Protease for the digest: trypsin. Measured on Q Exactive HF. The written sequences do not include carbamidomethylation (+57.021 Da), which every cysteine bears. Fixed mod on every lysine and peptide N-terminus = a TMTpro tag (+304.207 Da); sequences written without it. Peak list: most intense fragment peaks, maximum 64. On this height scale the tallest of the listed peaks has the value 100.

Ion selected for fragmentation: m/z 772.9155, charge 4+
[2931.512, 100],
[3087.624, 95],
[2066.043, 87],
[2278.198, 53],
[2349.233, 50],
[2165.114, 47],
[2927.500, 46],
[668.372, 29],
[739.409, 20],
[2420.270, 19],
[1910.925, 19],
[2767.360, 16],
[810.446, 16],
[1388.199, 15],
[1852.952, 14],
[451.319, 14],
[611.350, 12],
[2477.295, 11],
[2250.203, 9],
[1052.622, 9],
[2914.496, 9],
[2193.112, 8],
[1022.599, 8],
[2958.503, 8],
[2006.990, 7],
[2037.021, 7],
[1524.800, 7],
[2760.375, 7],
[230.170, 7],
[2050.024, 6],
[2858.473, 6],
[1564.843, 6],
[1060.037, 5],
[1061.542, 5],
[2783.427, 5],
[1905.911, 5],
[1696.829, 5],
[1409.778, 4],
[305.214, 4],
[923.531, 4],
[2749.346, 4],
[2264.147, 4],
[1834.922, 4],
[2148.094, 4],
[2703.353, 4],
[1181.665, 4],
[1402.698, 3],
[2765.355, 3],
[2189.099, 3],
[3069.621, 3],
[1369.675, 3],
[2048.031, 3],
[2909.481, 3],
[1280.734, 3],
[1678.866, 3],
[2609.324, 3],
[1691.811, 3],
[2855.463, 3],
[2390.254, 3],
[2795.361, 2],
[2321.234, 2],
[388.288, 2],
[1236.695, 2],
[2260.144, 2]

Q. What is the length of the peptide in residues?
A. 20 residues long.

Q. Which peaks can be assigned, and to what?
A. 451.319 y1 +K | 611.350 y2 +C | 668.372 y3 +G | 739.409 y4 +A | 810.446 y5 +A | 923.531 y6 +L | 1022.599 y7 +V | 1236.695 y9 +VD | 1564.843 y12 +RGD | 2037.021 y16 | 1052.622 b4 | 1181.665 b5 +E | 1280.734 b6 +V | 1409.778 b7 +E | 1524.800 b8 +D | 1852.952 b11 +RGD | 2050.024 b13-NH3 | 2148.094 b14-H2O | 305.214 intact tag

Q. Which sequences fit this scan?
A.
1. AKEDEVEDRGDVDVLAAGCK: firm, 99%

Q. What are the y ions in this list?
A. y1, y2, y3, y4, y5, y6, y7, y9, y12 and y16.

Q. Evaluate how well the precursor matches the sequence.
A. Theoretical m/z 772.9155; mass error 0.0 ppm.

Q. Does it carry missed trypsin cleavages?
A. 2 skipped, after K2 and R9.

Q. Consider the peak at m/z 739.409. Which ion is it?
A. It is y4 at m/z 739.409: the last 4 residues (AGCK), charge 1+.